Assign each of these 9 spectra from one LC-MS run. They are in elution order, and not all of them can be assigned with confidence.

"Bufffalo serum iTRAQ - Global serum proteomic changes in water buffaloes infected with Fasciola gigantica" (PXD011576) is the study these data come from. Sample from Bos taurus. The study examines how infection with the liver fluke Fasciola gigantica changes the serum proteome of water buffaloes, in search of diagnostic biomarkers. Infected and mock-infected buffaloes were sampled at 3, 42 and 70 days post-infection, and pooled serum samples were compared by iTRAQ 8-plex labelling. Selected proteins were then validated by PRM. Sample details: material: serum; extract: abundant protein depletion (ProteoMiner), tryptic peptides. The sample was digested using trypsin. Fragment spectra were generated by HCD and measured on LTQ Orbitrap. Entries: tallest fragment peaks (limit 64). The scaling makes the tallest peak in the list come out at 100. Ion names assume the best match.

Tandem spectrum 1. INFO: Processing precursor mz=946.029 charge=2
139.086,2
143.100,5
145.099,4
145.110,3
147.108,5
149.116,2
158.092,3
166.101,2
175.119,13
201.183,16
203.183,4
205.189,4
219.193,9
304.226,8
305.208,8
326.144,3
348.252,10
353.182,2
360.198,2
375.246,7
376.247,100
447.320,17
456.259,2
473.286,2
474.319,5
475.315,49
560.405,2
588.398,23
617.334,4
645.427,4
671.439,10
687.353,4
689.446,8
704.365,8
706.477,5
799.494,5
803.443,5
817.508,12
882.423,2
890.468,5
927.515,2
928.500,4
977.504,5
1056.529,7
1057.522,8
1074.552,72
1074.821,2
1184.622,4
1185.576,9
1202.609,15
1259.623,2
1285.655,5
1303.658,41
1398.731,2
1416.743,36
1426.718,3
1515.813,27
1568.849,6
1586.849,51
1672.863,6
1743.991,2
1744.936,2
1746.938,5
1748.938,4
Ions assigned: 175.119: y1; 360.198: y3; 473.286: y4; 617.334: y6; 704.365: y7; 803.443: y8; 890.468: y9; 977.504: y10; 1074.552: y11; 1202.609: y12; 1303.658: y13; 1416.743: y14; 1515.813: y15; 376.247: b1; 475.315: b2; 588.398: b3; 689.446: b4; 817.508: b5; 158.092: y1-NH3; 456.259: y4-NH3; 687.353: y7-NH3; 1056.529: y11-H2O; 1057.522: y11-NH3; 1185.576: y12-NH3; 1285.655: y13-H2O; 1398.731: y14-H2O; 671.439: b4-H2O; 799.494: b5-H2O; 348.252: a1; 447.320: a2; 560.405: a3
Interpretation: [+304.2054]-AVLTQPSSVSGSLGQR
Probability: 99%
Next best: -
Theoretical neutral mass: 1890.0477 Da
Bond coverage: 13 of 15
Observed mass: 1890.043 Da

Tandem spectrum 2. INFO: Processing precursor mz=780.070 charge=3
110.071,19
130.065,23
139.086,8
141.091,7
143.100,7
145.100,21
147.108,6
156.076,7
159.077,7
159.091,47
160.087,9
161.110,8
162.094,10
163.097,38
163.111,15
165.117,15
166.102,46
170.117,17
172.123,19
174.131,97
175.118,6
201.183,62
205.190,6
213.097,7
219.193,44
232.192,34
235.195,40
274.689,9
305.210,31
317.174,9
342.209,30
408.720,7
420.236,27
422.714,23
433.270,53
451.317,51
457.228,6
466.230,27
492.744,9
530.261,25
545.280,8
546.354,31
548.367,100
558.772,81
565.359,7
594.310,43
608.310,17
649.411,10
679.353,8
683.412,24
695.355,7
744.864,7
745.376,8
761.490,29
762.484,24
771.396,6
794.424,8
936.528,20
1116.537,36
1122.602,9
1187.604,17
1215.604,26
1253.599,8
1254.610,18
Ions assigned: 451.317: y1; 548.367: y2; 274.689: y2(2+); 649.411: y3; 936.528: y6; 1122.602: y7; 433.270: b1; 546.354: b2; 683.412: b3; 342.209: b3(2+); 422.714: b4(2+); 466.230: b5(2+); 530.261: b7(2+); 1116.537: b8; 558.772: b8(2+); 1215.604: b9; 608.310: b9(2+); 744.864: b11(2+); 457.228: b5-H2O(2+); 492.744: b6-H2O(2+); 1187.604: a9; 159.077: internal SA; 110.071: immonium H; 159.091: immonium W; 305.210: cleaved tag
Interpretation: [+304.2054]-QIHC[+58.0055]SAGGVWSAETPK[+304.2054] at M+1
Probability: 90%
Next best: -
Protein: Complement factor H (CFH, Q28085)
Observed mass: 2337.188 Da (M+1 peak)

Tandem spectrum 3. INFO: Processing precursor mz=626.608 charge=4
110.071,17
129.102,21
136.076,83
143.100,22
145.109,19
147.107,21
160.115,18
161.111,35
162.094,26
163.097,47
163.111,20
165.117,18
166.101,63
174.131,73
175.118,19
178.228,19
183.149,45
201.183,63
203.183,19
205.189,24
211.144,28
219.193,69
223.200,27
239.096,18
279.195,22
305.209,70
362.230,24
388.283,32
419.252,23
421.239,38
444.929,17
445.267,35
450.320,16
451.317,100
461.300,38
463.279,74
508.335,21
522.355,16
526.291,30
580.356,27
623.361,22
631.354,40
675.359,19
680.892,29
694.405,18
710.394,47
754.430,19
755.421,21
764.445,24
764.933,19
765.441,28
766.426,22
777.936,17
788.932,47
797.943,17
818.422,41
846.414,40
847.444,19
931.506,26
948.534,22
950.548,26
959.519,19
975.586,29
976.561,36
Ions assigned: 451.317: y1; 580.356: y2; 766.426: y4; 976.561: y6; 362.230: b1; 463.279: b2; 818.422: b6; 931.506: b7; 959.519: y6-NH3; 777.936: y8-NH3(2+); 445.267: b2-H2O; 755.421: b9-NH3(2+); 136.076: immonium Y; 305.209: cleaved tag
Interpretation: [+304.2054]-GTPSGNLYK[+304.2054]PLADEK[+304.2054] at M+1
Probability: 90%
Next best: -
Theoretical neutral mass: 2501.4258 Da
Bond coverage: 8 of 14
Observed mass: 2502.403 Da (M+1 peak)

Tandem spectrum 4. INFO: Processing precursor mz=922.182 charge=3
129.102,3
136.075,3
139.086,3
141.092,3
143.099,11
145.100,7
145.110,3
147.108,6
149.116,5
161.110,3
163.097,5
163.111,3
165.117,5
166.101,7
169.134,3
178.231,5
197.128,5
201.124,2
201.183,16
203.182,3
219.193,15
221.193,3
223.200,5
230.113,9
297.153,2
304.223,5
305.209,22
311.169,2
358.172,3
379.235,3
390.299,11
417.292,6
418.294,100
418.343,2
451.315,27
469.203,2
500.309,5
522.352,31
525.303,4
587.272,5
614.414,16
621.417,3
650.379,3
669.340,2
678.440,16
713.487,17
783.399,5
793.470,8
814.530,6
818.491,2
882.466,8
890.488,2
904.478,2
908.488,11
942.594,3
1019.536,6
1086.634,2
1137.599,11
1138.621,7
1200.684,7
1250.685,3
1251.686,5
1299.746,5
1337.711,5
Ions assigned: 451.315: y1; 522.352: y2; 621.417: y3; 678.440: y4; 793.470: y5; 908.488: y6; 1137.599: y8; 1250.685: y9; 1337.711: y10; 418.294: b1; 614.414: b3; 713.487: b4; 814.530: b5; 942.594: b6; 1086.634: b8; 1200.684: b9; 1299.746: b10; 890.488: y6-H2O; 1019.536: y7-NH3; 390.299: a1; 169.134: internal PV-CO; 197.128: internal PV; 201.124: internal VT; 230.113: internal TQ; 358.172: internal GSNV; 525.303: internal PVVTQ; 305.209: cleaved tag
Interpretation: [+304.2054]-IPVVTQGSNVQSLTQDDGVAK[+304.2054]
Probability: 99%
Next best: -
Theoretical neutral mass: 2763.5228 Da
Bond coverage: 17 of 20
Protein: Complement C3 (C3, Q2UVX4)
Observed mass: 2763.524 Da

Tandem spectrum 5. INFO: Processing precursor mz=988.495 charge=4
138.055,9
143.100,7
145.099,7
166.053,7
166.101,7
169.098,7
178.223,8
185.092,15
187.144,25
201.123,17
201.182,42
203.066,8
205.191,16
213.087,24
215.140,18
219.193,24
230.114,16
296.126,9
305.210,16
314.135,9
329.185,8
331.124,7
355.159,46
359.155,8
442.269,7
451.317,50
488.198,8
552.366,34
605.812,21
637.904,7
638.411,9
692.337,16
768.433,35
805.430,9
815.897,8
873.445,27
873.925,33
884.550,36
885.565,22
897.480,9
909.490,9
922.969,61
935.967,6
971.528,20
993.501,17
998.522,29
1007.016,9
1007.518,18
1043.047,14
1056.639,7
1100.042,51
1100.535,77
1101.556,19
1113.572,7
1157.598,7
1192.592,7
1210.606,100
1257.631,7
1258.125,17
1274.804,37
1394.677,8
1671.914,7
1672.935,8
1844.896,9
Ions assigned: 451.317: y1; 552.366: y2; 768.433: y4; 897.480: y5; 998.522: y6; 1113.572: y7; 1210.606: y8; 605.812: y8(2+); 215.140: b2; 329.185: b3; 692.337: b6; 805.430: b7; 873.445: b16(2+); 1844.896: b17; 922.969: b17(2+); 1007.016: b19(2+); 1100.042: b21(2+); 1257.631: b24(2+); 1192.592: y8-H2O; 187.144: a2; 169.098: internal PA; 185.092: internal PD-CO; 201.123: internal LS; 203.066: internal SD; 213.087: internal PD; 296.126: internal PDT-H2O; 314.135: internal PDT; 331.124: internal SDQ; 355.159: internal PAAD; 1007.518: b19(2+)+i; 1100.535: b21(2+)+i; 1258.125: b24(2+)+i
Interpretation: TLNPEHLGQGGVQREEVPAADLSDQVPDTESETK[+304.2054]
Probability: 90%
Next best: -
Theoretical neutral mass: 3949.9448 Da
Bond coverage: 16 of 33
Protein: Complement C3 (C3, Q2UVX4)
Observed mass: 3949.951 Da

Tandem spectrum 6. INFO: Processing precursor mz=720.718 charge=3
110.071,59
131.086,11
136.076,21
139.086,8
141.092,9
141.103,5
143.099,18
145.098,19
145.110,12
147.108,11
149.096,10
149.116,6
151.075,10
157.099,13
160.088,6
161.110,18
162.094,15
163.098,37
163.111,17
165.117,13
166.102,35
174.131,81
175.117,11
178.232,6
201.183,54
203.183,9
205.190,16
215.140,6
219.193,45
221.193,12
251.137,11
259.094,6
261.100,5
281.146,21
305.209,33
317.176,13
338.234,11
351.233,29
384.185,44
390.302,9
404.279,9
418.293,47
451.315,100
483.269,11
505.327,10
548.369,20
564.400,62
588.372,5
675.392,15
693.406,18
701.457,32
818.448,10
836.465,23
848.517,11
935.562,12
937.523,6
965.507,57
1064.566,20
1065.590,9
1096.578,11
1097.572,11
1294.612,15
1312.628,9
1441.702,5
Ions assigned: 451.315: y1; 564.400: y2; 701.457: y3; 351.233: y3(2+); 848.517: y4; 935.562: y5; 1096.578: y6; 418.293: b1; 505.327: b2; 693.406: b4; 836.465: b5; 965.507: b6; 1064.566: b7; 1312.628: b9; 588.372: b3-H2O; 675.392: b4-H2O; 818.448: b5-H2O; 1294.612: b9-H2O; 1441.702: b10-H2O; 390.302: a1; 110.071: immonium H; 305.209: cleaved tag; 1097.572: y6+i
Interpretation: [+304.2054]-ISTSE[+14.0157]EVC[+58.0055]SFHLK[+304.2054]
Probability: 40%
Next best: -
Observed mass: 2159.132 Da

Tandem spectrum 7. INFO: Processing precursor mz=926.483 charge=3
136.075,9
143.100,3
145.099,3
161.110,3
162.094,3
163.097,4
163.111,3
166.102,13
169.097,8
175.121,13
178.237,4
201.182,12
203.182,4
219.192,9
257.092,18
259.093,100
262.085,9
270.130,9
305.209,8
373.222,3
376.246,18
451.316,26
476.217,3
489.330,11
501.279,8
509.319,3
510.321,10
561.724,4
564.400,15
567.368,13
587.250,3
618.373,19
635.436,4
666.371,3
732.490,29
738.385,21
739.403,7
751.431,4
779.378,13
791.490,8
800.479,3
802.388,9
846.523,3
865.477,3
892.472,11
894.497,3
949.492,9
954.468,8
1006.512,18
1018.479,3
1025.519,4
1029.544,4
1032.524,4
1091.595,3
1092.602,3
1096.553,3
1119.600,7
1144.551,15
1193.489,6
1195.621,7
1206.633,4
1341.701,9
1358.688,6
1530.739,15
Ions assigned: 451.316: y1; 564.400: y2; 635.436: y3; 732.490: y4; 846.523: y5; 1144.551: y19(2+); 376.246: b1; 489.330: b2; 618.373: b3; 779.378: b4; 892.472: b5; 949.492: b6; 136.075: immonium Y; 305.209: cleaved tag
Interpretation: [+304.2054]-ALEC[+58.0055]LGSISSDGNTGYNPALK[+304.2054] at M+1
Probability: 85%
Next best: -
Protein: Ig heavy chain variable region (A0A6B9SDZ9)
Observed mass: 2776.427 Da (M+1 peak)

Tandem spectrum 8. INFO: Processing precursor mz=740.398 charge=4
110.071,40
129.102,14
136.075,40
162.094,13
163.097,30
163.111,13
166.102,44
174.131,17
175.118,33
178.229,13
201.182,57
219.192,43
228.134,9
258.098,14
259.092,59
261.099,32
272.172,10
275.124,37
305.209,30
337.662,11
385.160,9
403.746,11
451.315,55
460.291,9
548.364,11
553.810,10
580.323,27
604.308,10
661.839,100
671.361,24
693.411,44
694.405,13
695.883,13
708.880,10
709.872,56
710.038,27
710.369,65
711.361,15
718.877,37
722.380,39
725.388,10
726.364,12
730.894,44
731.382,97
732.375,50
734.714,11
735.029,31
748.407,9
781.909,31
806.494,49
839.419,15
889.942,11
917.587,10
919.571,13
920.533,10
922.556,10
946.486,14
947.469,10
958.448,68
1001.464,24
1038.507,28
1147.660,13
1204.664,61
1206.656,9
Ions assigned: 451.315: y1; 920.533: y5; 553.810: y7(2+); 695.883: y10(2+); 781.909: y12(2+); 839.419: y13(2+); 889.942: y14(2+); 946.486: y15(2+); 580.323: b3; 693.411: b4; 806.494: b5; 919.571: b6
Interpretation: [+304.2054]-STSIIIM[+15.9949]LTDGDANVGESRPEK[+304.2054] at M+1
Probability: 99%
Next best: -
Theoretical neutral mass: 2956.5637 Da
Bond coverage: 12 of 21
Protein: Inter-alpha-trypsin inhibitor heavy chain H3 (ITIH3, P56652)
Observed mass: 2957.563 Da (M+1 peak)

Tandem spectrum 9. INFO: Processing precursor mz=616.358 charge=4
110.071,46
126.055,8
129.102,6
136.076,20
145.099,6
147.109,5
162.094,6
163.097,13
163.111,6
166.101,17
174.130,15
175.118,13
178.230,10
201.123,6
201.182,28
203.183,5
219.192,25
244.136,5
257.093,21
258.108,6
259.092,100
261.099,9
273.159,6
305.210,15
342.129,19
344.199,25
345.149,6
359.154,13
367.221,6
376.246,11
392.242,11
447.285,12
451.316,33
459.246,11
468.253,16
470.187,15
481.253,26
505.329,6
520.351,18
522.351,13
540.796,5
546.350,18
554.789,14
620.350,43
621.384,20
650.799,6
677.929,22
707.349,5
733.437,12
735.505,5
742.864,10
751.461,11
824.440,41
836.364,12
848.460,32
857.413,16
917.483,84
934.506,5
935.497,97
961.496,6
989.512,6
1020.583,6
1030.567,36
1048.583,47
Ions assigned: 451.316: y1; 520.351: y4(2+); 621.384: y6(2+); 677.929: y7(2+); 751.461: y8(2+); 376.246: b1; 447.285: b2; 546.350: b3; 824.440: b5; 961.496: b6; 481.253: b6(2+); 554.789: b7(2+); 359.154: internal SDGV; 110.071: immonium H; 136.076: immonium Y; 305.210: cleaved tag
Interpretation: [+304.2054]-AAVYN[+0.9840]HFISDGVK[+304.2054]K[+304.2054]
Probability: 98%
Next best: -
Theoretical neutral mass: 2461.4097 Da
Bond coverage: 9 of 13
Protein: Complement C3 (C3, Q2UVX4)
Observed mass: 2461.403 Da